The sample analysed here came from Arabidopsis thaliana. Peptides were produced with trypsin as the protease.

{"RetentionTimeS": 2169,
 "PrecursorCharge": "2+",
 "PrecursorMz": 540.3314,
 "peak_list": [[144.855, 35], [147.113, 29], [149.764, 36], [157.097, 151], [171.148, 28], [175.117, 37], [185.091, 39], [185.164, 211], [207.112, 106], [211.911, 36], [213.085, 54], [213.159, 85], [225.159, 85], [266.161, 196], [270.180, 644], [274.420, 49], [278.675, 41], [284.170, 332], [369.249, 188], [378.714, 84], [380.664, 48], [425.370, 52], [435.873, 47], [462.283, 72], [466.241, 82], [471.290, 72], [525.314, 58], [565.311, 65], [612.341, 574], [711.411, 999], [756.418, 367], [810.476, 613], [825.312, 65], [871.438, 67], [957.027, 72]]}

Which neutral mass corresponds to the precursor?
From (m/z − 1.00728) × 2 we get 1078.648 Da.

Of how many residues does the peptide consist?
11 residues in total.

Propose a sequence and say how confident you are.
1. GVLVVSAAVHK 99%

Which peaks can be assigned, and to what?
y1 147.11, b2 157.10, internal-VL-CO 185.16, internal-VL 213.16, y2-H2O 266.16, b3 270.18, y2 284.17, b4 369.25, y9++ 462.28, y5 525.31, y6 612.34, y7 711.41, y8 810.48

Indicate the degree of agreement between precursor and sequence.
The expected m/z is 540.3322, making the error -1.5 ppm.

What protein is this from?
Spliceosome-associated protein 130 A (SAP130A, P0DKL4), residues 280 to 290; the same sequence is also encoded elsewhere (other genes: 2).

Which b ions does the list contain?
b2, b3 and b4.